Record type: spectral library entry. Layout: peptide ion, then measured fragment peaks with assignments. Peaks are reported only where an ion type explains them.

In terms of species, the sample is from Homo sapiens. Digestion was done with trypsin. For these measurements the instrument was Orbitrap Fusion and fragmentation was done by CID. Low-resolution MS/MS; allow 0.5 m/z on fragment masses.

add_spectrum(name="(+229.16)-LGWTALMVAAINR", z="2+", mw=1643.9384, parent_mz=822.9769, mz_array=[343.18,558.21,586.51,643.37,687.39,758.49,774.30,871.54,887.50,958.56,1002.65,1059.72,1101.65,1172.64,1243.83,1245.72,1302.81], intensity_array=[35,32,61,35,42,82,57,70,32,64,52,94,36,75,37,31,100], assignment=["b1","a3","b3","y6","b4","b5","y7","b6","y8","y9","b7","y10","b8","b9","b10","y11","y12"])
How sure: 99%

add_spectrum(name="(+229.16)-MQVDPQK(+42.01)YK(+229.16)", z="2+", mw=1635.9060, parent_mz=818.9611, mz_array=[361.17,376.37,461.30,489.22,539.30,560.35,588.25,703.34,704.35,709.50,800.37,934.67,1049.73,1098.81,1148.71,1261.75,1276.80], intensity_array=[6,8,3,10,7,3,8,88,8,6,4,100,11,3,4,6,3], assignment=["b1","y1","a2","b2","y2","a3","b3","b4","b4 13C","y3","b5","y5","y6","b7","y7","b8","y8"])
How sure: 99%